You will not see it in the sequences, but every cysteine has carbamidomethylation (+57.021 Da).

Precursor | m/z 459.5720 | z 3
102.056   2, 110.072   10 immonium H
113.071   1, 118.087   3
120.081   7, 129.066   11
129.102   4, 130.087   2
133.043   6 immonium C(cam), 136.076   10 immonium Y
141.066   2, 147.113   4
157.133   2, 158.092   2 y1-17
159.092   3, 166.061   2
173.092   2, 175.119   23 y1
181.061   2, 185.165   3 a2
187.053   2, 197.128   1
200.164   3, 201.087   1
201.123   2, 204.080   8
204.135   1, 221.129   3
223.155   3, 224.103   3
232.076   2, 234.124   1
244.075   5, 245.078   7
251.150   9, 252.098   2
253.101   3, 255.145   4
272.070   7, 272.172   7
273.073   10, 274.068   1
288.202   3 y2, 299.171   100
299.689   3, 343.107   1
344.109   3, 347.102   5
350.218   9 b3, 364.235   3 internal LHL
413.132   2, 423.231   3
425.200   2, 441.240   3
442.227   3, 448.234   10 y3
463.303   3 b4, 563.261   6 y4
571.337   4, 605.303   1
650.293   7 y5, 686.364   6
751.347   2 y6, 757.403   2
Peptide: VLHLYTSDCLR
Match confidence: secure
Modifications: only the fixed ones; Molecular formula: C60H97N17O18S; Calculated mass: 1375.6918 Da; Share of listed intensity explained: 26%; Bond coverage: 8 of 10; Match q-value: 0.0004; Source protein: Asparagine synthetase [glutamine-hydrolyzing] (asns-2, Q21463); Protein positions: 371-381; Protein's organism: Caenorhabditis elegans

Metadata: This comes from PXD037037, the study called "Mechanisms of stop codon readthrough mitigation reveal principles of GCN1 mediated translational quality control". Organisms in this study: Caenorhabditis elegans and Homo sapiens. Proteins were cut into peptides with trypsin. For these measurements the instrument was Q Exactive HF and fragmentation was done by HCD.